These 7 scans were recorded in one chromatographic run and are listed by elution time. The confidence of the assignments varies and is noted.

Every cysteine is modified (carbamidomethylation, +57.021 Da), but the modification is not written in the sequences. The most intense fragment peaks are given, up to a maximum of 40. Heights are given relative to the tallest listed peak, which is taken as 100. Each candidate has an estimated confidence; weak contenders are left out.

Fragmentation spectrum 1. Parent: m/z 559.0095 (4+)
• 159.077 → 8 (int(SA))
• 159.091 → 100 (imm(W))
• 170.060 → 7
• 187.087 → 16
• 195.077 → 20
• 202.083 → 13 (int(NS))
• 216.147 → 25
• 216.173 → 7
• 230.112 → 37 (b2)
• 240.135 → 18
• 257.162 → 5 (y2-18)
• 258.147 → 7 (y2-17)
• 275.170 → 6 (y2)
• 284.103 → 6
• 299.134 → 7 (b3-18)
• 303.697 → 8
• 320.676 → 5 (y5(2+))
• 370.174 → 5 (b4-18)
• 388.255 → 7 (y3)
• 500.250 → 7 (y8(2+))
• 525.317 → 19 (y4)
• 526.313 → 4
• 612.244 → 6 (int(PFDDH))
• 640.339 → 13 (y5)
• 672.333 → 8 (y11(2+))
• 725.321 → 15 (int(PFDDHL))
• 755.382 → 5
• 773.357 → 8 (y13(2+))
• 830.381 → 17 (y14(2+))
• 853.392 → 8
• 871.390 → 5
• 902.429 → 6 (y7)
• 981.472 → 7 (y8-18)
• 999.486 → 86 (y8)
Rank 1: TQSAWNSDSEKPFDDHLQK
Confidence in the match: 99%

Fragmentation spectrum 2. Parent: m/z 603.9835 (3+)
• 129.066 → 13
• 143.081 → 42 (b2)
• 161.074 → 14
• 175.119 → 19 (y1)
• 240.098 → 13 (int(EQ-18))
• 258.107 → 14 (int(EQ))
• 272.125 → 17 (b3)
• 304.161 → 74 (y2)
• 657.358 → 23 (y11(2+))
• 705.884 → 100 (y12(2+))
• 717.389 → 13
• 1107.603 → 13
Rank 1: AAEQPPEQLSVLKDER
Confidence in the match: 90%

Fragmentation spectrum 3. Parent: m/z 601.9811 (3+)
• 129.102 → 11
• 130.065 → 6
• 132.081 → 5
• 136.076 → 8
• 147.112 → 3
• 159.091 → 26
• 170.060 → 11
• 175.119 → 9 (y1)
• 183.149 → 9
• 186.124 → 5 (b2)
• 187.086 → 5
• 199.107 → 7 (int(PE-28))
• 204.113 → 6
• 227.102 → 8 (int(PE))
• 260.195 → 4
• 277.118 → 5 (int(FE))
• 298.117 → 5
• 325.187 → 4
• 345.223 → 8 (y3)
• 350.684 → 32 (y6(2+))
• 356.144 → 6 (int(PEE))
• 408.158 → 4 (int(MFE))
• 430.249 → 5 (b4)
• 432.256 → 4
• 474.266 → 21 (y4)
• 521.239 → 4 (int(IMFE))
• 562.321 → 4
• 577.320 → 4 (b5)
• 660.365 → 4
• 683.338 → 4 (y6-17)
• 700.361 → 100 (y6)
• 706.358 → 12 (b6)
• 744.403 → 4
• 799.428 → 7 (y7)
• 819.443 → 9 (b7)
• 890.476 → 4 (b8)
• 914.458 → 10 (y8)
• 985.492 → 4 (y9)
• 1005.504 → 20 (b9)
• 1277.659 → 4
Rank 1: GKIMFEIADVPEEVAR
Confidence in the match: 99%

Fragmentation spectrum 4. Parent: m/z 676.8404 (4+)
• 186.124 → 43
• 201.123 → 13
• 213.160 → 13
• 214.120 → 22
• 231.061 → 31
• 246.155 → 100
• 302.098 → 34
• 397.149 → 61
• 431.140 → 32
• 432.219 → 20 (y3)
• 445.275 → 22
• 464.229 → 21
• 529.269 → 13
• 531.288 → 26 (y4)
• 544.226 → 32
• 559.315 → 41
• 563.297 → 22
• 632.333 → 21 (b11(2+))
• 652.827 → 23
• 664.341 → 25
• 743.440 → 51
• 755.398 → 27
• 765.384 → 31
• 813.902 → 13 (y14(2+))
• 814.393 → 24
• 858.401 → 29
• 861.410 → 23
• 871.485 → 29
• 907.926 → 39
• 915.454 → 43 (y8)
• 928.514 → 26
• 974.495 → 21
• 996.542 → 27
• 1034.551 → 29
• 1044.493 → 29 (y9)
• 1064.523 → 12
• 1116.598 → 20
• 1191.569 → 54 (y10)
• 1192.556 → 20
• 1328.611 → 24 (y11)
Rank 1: FKNYINNALANLHFEGPTEVQER
Confidence in the match: 90%

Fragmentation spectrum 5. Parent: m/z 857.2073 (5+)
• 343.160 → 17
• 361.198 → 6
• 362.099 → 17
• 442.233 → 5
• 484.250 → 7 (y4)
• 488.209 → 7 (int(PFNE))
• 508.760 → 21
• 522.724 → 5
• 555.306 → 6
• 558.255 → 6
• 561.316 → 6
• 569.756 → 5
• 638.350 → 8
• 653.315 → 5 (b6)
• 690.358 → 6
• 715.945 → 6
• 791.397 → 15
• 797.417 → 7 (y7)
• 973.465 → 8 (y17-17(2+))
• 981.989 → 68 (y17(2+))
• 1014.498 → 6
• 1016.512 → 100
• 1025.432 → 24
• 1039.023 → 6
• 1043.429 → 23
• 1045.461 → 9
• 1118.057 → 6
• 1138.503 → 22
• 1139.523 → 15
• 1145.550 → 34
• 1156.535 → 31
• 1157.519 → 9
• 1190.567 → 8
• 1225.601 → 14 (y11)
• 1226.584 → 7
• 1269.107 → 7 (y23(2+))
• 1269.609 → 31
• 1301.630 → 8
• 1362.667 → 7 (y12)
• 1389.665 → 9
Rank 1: SVSHIECDTIIM(+15.99)DDISASDTIPFNEIHNSQVALEHEAK
Confidence in the match: 60%

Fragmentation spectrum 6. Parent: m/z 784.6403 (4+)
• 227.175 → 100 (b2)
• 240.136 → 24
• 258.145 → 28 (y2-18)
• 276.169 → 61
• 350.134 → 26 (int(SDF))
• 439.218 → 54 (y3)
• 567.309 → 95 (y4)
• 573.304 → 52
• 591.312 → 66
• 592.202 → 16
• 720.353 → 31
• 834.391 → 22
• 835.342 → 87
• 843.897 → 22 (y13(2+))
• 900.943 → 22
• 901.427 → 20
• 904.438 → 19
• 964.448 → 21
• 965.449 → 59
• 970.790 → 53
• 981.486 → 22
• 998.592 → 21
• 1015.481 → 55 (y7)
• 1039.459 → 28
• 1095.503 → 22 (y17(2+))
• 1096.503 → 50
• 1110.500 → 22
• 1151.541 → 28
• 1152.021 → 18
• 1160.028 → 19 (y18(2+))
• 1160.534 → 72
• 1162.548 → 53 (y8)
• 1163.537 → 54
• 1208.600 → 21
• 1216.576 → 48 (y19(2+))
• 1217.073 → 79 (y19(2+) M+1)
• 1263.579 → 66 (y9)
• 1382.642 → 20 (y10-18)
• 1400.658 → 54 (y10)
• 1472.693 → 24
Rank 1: LISDFKLENFELSQAHTFFWDKYEK
Confidence in the match: 90%

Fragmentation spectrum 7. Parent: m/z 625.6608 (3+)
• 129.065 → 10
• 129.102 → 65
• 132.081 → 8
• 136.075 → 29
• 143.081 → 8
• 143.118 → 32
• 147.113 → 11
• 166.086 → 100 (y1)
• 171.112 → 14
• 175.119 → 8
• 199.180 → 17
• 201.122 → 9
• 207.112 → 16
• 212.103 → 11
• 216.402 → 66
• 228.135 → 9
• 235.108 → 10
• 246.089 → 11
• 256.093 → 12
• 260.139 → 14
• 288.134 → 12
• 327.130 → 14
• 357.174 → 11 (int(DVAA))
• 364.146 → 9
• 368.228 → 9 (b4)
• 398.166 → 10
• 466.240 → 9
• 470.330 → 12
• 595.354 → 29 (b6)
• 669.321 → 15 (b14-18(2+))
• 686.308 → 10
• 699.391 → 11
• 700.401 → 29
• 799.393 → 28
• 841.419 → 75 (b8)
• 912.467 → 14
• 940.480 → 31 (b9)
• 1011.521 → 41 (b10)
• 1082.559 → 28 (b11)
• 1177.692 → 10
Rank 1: KPAALNMDVAADGTALGLF
Confidence in the match: 90%

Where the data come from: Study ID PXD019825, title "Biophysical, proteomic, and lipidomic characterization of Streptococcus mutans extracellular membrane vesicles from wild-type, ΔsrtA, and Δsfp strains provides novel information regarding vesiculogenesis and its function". Sample source (organism): Streptococcus mutans serotype C. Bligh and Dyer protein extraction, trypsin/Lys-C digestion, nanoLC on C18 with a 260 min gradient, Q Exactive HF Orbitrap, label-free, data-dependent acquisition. Enzyme used for proteolysis: trypsin. The mass spectrometer used for acquisition was Q Exactive HF.